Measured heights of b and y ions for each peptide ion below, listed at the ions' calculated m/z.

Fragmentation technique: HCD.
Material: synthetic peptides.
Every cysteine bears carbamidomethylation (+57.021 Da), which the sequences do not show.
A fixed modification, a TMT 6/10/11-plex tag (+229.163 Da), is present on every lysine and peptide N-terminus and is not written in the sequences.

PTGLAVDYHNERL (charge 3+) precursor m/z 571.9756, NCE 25
946.438;166 y7,
883.509;500 b7,
669.413;500 b5,
668.347;333 y5,
598.376;333 b4,
531.289;333 y4,
523.257;166 y8(2+),
473.723;166 y7(2+),
416.209;999 y6(2+),
334.677;333 y5(2+)

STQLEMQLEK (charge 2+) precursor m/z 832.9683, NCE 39
1289.661;30 b9,
1160.618;60 b8,
1119.628;50 y7,
1047.534;130 b7,
1006.544;100 y6,
919.476;130 b6,
877.501;200 y5,
788.435;440 b5,
746.461;120 y4,
659.393;270 b4,
618.402;200 y3,
546.308;460 b3,
505.318;260 y2,
418.250;200 b2,
376.276;999 y1,
317.202;250 b1

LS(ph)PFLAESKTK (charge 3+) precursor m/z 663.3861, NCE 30
756.417;10 b9(2+),
754.374;10 b4,
739.953;999 y9(2+),
691.426;20 y8(2+),
617.892;60 y7(2+),
561.350;90 y6(2+),
525.832;40 y5(2+),
510.253;200 b2,
477.323;30 y2,
461.310;140 y4(2+),
417.794;20 y3(2+),
376.276;40 y1,
343.254;70 b1

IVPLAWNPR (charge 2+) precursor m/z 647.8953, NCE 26
1023.619;250 b7,
952.536;480 y8,
909.576;90 b6,
853.468;999 y7,
756.415;20 y6,
723.497;150 b5,
652.460;50 b4,
643.331;30 y5,
572.294;30 y4,
476.772;30 y8(2+),
442.323;709 b2,
427.238;20 y7(2+),
386.215;20 y3,
343.254;460 b1,
272.172;110 y2,
175.119;130 y1

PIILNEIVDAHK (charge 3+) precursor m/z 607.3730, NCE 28
1307.777;111 b10,
1236.740;166 b9,
1121.713;83 b8,
1022.645;222 b7,
911.551;111 y6,
909.561;721 b6,
798.467;472 y5,
780.518;222 b5,
722.922;222 b11(2+),
699.399;833 y4,
690.906;28 y10(2+),
666.475;333 b4,
634.364;55 y9(2+),
584.372;472 y3,
577.822;55 y8(2+),
553.391;305 b3,
520.801;55 y7(2+),
513.335;999 y2,
456.279;333 y6(2+),
440.307;111 b2,
399.737;527 y5(2+),
376.276;777 y1,
350.203;583 y4(2+),
292.690;777 y3(2+),
257.171;721 y2(2+)

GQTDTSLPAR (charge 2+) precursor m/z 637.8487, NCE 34
988.506;26 y9,
932.489;285 b7,
860.447;52 y8,
819.405;182 b6,
759.400;39 y7,
732.373;52 b5,
644.373;856 y6,
631.325;843 b4,
543.325;65 y5,
516.298;78 b3,
456.293;65 y4,
415.250;208 b2,
343.209;402 y3,
287.192;221 b1,
246.156;26 y2,
175.119;999 y1

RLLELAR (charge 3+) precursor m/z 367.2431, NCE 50
741.482;10 b4,
714.451;30 y6,
612.439;20 b3,
601.367;50 y5,
499.355;30 b2,
488.283;90 y4,
386.271;80 b1,
371.245;60 b4(2+),
359.240;170 y3,
306.723;40 b3(2+),
250.181;80 b2(2+),
246.156;250 y2,
193.639;380 b1(2+),
175.119;999 y1

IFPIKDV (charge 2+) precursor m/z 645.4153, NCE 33
947.576;500 y6,
800.508;599 y5,
703.455;50 y4,
700.460;50 b4,
590.371;100 y3,
587.375;569 b3,
586.876;999 b6(2+),
529.362;200 b5(2+),
490.323;599 b2,
474.292;50 y6(2+),
400.758;40 y5(2+),
343.254;679 b1

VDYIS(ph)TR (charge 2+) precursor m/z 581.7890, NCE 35
720.413;100 b4,
607.329;280 b3,
444.266;999 b2,
329.239;210 b1,
276.167;410 y2,
175.119;490 y1

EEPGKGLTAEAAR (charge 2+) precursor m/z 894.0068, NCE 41
1612.895;180 b12,
1470.820;60 b10,
1428.801;120 y12,
1299.758;779 y11,
1270.741;70 b8,
1202.705;70 y10,
1056.609;90 b6,
999.588;80 b5,
806.951;100 b12(2+),
788.426;230 y8,
771.432;160 b11(2+),
735.914;300 b10(2+),
731.405;80 y7,
714.904;100 y12(2+),
671.393;120 b9(2+),
650.383;519 y11(2+),
642.330;80 b4,
635.874;180 b8(2+),
618.321;100 y6,
585.350;90 b7(2+),
528.808;50 b6(2+),
517.273;150 y5,
488.255;849 b2,
446.236;90 y4,
359.213;949 b1,
317.193;589 y3,
246.156;90 y2,
175.119;999 y1

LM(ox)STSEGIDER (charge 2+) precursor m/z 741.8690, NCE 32
1308.619;70 b10,
1179.576;270 b9,
1140.484;40 y10,
1064.550;60 b8,
993.448;80 y9,
951.465;60 b7,
906.416;50 y8,
894.444;80 b6,
805.369;50 y7,
765.401;20 b5,
718.337;20 y6,
678.369;40 b4,
589.294;160 y5,
577.322;20 b3,
490.290;30 b2,
419.188;30 y3,
343.254;170 b1,
304.162;999 y2,
175.119;290 y1

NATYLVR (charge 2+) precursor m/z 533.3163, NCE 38
891.514;210 b6,
792.445;699 b5,
722.420;150 y6,
679.361;699 b4,
651.382;160 y5,
550.335;60 y4,
516.298;270 b3,
415.250;90 b2,
344.213;130 b1,
274.187;50 y2,
175.119;999 y1